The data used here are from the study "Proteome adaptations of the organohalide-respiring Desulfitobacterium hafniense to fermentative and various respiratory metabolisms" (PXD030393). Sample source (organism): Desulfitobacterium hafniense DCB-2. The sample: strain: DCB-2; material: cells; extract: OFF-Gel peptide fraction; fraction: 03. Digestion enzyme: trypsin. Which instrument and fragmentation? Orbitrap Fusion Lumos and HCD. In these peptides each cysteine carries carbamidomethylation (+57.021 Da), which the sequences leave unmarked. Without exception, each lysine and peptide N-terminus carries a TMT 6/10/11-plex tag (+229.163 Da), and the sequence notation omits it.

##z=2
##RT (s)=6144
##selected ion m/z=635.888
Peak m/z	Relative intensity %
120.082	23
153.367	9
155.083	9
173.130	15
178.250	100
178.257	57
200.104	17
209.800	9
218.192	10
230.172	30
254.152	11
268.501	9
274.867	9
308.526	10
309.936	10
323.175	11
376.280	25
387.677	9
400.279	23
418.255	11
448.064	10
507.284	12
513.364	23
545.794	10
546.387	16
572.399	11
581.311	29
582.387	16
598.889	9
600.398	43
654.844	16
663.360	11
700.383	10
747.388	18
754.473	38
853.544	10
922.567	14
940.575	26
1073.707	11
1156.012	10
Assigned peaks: {"400.279": "b2", "513.364": "b3", "600.398": "b4", "754.473": "b6", "853.544": "b7", "940.575": "b8", "200.104": "y2-H2O", "582.387": "b4-H2O", "922.567": "b8-H2O", "572.399": "a4", "254.152": "int PGV", "230.172": "intact tag"}
First choice: GILSPGVSLQA (prob. 99%)
Modifications: only the fixed ones
Calculated monoisotopic mass: 1269.7495 Da
Explained intensity: 35%
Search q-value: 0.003
Protein's organism: Desulfitobacterium hafniense